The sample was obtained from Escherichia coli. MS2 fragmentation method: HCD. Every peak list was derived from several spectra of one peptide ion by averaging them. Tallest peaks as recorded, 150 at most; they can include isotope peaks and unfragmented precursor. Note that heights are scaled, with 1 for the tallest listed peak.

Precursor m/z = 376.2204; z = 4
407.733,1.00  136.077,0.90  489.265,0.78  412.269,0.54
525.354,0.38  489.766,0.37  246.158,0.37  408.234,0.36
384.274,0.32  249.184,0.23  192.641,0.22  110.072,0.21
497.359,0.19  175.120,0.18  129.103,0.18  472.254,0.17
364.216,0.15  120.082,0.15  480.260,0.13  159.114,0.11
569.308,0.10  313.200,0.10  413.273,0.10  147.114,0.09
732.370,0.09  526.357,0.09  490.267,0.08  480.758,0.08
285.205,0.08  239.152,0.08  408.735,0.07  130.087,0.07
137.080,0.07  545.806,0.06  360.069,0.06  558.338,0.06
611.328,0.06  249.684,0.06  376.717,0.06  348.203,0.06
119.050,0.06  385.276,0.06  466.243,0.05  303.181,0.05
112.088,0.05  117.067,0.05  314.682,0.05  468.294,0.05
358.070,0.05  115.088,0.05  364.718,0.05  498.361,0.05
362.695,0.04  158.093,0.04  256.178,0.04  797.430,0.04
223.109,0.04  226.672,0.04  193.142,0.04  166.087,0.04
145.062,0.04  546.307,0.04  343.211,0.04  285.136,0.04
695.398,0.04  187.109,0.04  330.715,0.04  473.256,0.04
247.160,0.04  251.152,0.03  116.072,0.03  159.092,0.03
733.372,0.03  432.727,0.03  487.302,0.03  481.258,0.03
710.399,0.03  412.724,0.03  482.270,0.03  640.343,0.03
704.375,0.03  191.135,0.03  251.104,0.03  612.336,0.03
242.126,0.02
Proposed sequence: VRGVLYSVRPEAR
Confidence in the match: almost certain, 99%
Modified residues: none
Elemental formula: C66H112N22O18
From protein: Transcription termination/antitermination protein NusA (nusA, P0AFF6)
Location: 179-191
Ion assignments: 112.09 -> imm(R-NH3), 120.08 -> b2-NH3++, 136.08 -> imm(Y), 137.08 -> imm(Y) isotope, 158.09 -> y1-NH3, 159.11 -> internal-SV-CO, 175.12 -> y1, 187.11 -> internal-SV, 223.11 -> internal-YS-CO, 239.15 -> b2-NH3, 246.16 -> y2, 247.16 -> y2 isotope, 251.10 -> internal-YS, 256.18 -> b2, 285.21 -> a3, 313.20 -> b3, 314.68 -> y5++, 343.21 -> internal-SVR, 364.22 -> y6++, 364.72 -> y6++ isotope, 384.27 -> a4, 385.28 -> a4 isotope, 407.73 -> y7++, 408.23 -> y7++ isotope, 408.74 -> y7++ 2nd isotope, 412.27 -> b4, 413.27 -> b4 isotope, 472.25 -> y4, 473.26 -> y4 isotope, 480.26 -> y8-H2O++, 480.76 -> y8-H2O++ isotope, 481.26 -> y8-H2O++ 2nd isotope, 482.27 -> internal-VRPE, 489.27 -> y8++, 489.77 -> y8++ isotope, 490.27 -> y8++ 2nd isotope, 497.36 -> a5, 498.36 -> a5 isotope, 525.35 -> b5, 526.36 -> b5 isotope, 545.81 -> y9++, 546.31 -> y9++ isotope, 611.33 -> y5-NH3, 612.34 -> y5-NH3 isotope, 710.40 -> y6-NH3, 797.43 -> y7-NH3